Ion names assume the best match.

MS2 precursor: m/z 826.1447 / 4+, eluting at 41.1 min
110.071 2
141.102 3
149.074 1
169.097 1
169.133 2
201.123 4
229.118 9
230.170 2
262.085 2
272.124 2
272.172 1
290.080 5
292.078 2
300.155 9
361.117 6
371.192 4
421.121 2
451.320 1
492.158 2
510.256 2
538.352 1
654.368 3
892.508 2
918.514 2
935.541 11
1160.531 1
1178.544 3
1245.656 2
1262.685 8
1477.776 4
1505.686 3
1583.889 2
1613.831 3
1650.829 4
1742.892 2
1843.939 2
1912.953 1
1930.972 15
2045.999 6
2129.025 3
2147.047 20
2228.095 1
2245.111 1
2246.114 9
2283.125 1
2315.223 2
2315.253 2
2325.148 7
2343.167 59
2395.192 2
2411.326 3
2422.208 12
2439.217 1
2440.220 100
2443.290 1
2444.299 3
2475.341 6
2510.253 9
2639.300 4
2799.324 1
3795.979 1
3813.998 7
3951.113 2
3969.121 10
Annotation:
  272.172 y2
  654.368 y5
  935.541 y8
  1262.685 y11
  1477.776 y13
  1742.892 y15
  1843.939 y16
  1930.972 y17
  2045.999 y18
  2147.047 y19
  2246.114 y20
  2343.167 y21
  2440.220 y22
  229.118 b2
  300.155 b3
  371.192 b4
  918.514 y8-NH3
  1245.656 y11-NH3
  1912.953 y17-H2O
  2129.025 y19-H2O
  2228.095 y20-H2O
  2325.148 y21-H2O
  2422.208 y22-H2O
  201.123 a2
  141.102 internal AP-CO
  169.097 internal AP
  262.085 internal C[+57.0215]E-CO
  272.124 internal EAA
  290.080 internal C[+57.0215]E
  292.078 internal MC[+57.0215]
  361.117 internal C[+57.0215]EA
  421.121 internal MC[+57.0215]E
  492.158 internal AMC[+57.0215]E
  510.256 internal PPVTD
  110.071 immonium H
Matches: {"VEAAMC[+57.0215]EAPPVTDSTQHSQPTEPLAPERPR": 0.99}
Formula: C138H221N41O49S2; Intensity explained: 79%; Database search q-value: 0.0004; From protein: CD99 antigen-like protein 2 (Cd99l2, Q8R1R5); Position in protein: 216-245; Organism: Rattus norvegicus; Neutral mass: 3300.550 Da; Residues whose order the peaks leave open: V1-E2, M5-A8, Q16-H17, S18-Q19, P20-E22, P23-A25, P26-R28, P29-R30

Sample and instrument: Species sampled: Rattus norvegicus. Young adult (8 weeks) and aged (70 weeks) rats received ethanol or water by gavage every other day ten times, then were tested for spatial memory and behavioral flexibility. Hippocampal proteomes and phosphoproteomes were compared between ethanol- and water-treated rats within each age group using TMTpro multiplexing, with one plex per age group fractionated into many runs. Experimental condition: material: hippocampus; time: young adult (8 weeks old at start); tmt mix: ethanol gavage and water gavage rats; fraction: 23. Peptides were generated by digestion with trypsin. MS used: Q Exactive HF.